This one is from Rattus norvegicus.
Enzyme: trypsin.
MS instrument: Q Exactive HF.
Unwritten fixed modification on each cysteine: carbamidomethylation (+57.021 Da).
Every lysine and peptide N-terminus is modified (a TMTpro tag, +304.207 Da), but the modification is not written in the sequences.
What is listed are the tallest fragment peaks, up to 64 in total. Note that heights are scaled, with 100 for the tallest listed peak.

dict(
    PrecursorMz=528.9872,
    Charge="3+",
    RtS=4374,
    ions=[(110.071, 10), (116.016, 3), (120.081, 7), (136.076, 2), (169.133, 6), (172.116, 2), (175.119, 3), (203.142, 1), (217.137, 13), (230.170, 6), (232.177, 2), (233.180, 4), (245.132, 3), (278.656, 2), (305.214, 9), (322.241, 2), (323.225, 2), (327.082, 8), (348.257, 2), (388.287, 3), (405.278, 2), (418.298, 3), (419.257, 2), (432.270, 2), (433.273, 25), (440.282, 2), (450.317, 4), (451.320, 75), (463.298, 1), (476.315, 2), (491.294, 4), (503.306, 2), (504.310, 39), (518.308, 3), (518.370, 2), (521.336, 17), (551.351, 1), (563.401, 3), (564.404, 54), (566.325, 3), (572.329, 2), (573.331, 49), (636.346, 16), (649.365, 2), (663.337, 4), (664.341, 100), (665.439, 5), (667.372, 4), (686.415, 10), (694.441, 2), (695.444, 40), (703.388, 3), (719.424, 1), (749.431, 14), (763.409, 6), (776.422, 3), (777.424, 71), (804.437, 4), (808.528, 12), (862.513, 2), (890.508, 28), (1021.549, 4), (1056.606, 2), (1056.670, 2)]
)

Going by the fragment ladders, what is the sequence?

The precursor's neutral mass is 1583.940 Da, given m/z 528.9872 and charge 3+.

y series | from C-terminus | start H2O + H+ (19.018):
y1 451.320: +432.302 = K(+304.21)
y2 564.404: +113.084 = L/I
y3 695.444: +131.040 = M
y4 808.528: +113.084 = L/I
MH+ minus the last y ion: 776.42 = an open gap

b ladder as read from the N-terminus, with a proton (1.007) as the base:
b1 433.273: +432.266 = Q with the terminal +304.21
b2 504.310: +71.037 = A
b3 664.341: +160.031 = C(+57.02)
b4 777.424: +113.083 = L/I
b5 890.508: +113.084 = L/I
b6 1021.549: +131.041 = M
MH+ minus water minus the last b ion: 545.39 = perhaps K(+304.21) + L/I (order unknown)

So the match is QACILMIK, and its mass works out to 1583.939 Da. Note that the steps do not separate L from I.

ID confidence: 0.99
Marked peaks:
664.341: b3
451.320: y1
777.424: b4
564.404: y2
695.444: y3
504.310: b2
890.508: b5
433.273: b1
636.346: a3
749.431: a4
217.137: internal LM-CO
808.528: y4
305.214: intact tag
1021.549: b6
245.132: internal LM
862.513: a5
476.315: a2
405.278: a1